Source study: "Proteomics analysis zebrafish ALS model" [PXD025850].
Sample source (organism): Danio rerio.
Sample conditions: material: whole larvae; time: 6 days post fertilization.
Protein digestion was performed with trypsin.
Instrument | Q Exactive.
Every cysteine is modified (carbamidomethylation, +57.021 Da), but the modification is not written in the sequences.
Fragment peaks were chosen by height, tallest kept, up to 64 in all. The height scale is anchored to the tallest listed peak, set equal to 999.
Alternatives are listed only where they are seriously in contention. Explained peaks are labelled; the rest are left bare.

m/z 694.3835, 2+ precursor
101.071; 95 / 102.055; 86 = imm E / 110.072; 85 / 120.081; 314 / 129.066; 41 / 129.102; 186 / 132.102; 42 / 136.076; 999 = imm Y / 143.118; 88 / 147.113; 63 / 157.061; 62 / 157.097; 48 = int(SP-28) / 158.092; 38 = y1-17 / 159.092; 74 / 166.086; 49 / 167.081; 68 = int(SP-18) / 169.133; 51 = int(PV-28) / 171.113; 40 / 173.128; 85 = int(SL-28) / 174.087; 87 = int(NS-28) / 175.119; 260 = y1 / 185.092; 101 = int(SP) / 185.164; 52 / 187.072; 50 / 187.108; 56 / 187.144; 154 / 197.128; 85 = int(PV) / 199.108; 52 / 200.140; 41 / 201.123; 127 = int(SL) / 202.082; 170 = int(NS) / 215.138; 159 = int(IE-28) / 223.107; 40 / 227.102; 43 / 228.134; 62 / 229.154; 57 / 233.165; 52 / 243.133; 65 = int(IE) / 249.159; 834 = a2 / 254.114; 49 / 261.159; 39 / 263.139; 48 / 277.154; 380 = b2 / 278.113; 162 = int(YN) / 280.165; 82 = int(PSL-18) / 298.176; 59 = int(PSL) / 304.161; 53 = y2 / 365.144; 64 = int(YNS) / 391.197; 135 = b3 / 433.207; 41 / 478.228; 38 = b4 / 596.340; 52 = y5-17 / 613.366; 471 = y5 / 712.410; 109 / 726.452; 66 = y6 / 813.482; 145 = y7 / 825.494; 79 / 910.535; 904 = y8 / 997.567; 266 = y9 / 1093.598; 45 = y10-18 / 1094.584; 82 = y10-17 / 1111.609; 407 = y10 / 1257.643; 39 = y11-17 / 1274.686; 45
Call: IYNSPSLPVIER
Certainty: 99%
Chemical formula: C63H102N16O19
Theoretical neutral mass: 1386.7507 Da
Precursor error: +1.2 ppm
Matched intensity: 75%
Bonds covered: 8 of 11
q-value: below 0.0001
Protein match: Melanoma cell adhesion molecule b isoform X1 (mcamb, A0A8M2B4F9)
Protein positions: 139-150
Taxon: Danio rerio
Measured neutral mass: 1386.752 Da